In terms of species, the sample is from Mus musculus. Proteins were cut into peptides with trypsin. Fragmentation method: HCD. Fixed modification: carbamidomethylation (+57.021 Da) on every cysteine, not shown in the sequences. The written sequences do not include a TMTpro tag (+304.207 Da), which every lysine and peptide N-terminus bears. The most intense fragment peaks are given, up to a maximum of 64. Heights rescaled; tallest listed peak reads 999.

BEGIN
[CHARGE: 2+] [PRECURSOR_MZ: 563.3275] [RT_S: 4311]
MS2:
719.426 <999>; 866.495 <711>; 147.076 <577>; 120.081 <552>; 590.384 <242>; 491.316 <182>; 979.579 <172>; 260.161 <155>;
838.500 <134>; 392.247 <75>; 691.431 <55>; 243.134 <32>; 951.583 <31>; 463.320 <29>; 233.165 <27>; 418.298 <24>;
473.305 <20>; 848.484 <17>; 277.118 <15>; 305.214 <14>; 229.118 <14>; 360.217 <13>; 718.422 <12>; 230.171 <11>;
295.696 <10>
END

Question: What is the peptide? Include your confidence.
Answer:
  SVVEFLQ - high, 99%

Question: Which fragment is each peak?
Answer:
F immonium: 120.081
y1: 147.076
internal VE: 229.118
y2-NH3: 243.134
y2: 260.161
internal EF: 277.118
intact tag: 305.214
b1: 392.247
a2: 463.320
b2-H2O: 473.305
b2: 491.316
b3: 590.384
a4: 691.431
b4: 719.426
a5: 838.500
b5-H2O: 848.484
b5: 866.495
a6: 951.583
b6: 979.579

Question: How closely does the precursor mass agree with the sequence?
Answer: Using the theoretical m/z of 563.3274, one obtains an error of +0.2 ppm.